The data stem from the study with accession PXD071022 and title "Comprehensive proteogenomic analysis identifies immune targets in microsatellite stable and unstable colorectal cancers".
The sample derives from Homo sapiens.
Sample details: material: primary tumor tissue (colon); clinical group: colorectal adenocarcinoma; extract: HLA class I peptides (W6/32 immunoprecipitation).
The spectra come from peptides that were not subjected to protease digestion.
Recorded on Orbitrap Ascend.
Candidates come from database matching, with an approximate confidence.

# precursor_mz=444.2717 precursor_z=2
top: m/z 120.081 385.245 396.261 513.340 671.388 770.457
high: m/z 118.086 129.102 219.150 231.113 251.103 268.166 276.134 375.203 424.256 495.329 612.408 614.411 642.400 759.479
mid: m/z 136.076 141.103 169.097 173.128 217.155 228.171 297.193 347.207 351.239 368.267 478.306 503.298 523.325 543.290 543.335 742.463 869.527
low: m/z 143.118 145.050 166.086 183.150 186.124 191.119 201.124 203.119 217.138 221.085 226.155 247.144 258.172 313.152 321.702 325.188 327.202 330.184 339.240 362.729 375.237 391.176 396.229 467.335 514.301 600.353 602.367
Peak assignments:
mz,ion
120.08,F immonium
671.39,b7
770.46,b8
396.26,VKPA internal
513.34,y5
385.25,y4
612.41,y6
759.48,y7
268.17,PAV internal
118.09,y1
276.13,b3
219.15,FV-CO internal
375.20,b4
217.16,y2
297.19,KPA internal
347.21,a4
742.46,a8
169.10,PA internal
141.10,PA-CO internal
228.17,VK internal
503.30,b5
226.16,KP internal
375.24,FVK internal
247.14,FV internal
600.35,b6
Peptide call: GAFVKPAVV - high
Mods: none
Chemical formula: C43H70N10O10
Monoisotopic mass: 886.5276 Da
Precursor error: +1.4 ppm
Intensity explained: 69%
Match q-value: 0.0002
Source protein: Tubulin-folding cofactor B (TBCB, Q99426)
Taxon: Homo sapiens
Precursor neutral mass: 886.529 Da
Order taken from the database: G1-A2